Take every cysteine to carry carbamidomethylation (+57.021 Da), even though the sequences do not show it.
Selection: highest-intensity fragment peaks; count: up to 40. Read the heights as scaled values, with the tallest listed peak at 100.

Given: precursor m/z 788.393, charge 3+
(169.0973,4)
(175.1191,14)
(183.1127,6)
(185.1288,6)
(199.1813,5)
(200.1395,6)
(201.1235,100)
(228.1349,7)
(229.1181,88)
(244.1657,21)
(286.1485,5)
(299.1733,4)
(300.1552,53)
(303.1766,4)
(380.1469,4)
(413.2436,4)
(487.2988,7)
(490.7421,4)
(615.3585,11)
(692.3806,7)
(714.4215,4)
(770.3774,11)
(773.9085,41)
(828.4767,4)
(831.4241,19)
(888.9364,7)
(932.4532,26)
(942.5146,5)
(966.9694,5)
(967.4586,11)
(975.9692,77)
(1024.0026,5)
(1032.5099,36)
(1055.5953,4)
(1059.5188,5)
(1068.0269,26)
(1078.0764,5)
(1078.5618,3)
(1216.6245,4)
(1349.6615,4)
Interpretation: DLALSSDDYGRDLNNVQALQR, very strong
Mods: none; Calculated mass: 2362.1513 Da; Matched intensity: 90%; Backbone bonds with an ion: 16 of 20; Source protein: Spectrin alpha chain (spc-1, Q21408); Residues: 292-312; Measured neutral mass: 2362.157 Da
Fragment ions:
mz,ion
175.1191,y1
185.1288,int. LA
200.1395,int. LN-CO
201.1235,a2
228.1349,int. LN
229.1181,b2
286.1485,y2-NH3
299.1733,int. VQA
300.1552,b3
303.1766,y2
413.2436,b4
487.2988,y4
615.3585,y5
692.3806,y12^2
714.4215,y6
773.9085,y13^2
828.4767,y7
831.4241,y14^2
888.9364,y15^2
932.4532,y16^2
942.5146,y8
966.9694,y17-H2O^2
967.4586,y17-NH3^2
975.9692,y17^2
1024.0026,y18-NH3^2
1032.5099,y18^2
1055.5953,y9
1059.5188,y19-NH3^2
1068.0269,y19^2

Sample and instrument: The study covers Caenorhabditis elegans and Homo sapiens. enzyme=trypsin. The mass spectrometer used was Q Exactive HF, with HCD as the fragmentation method.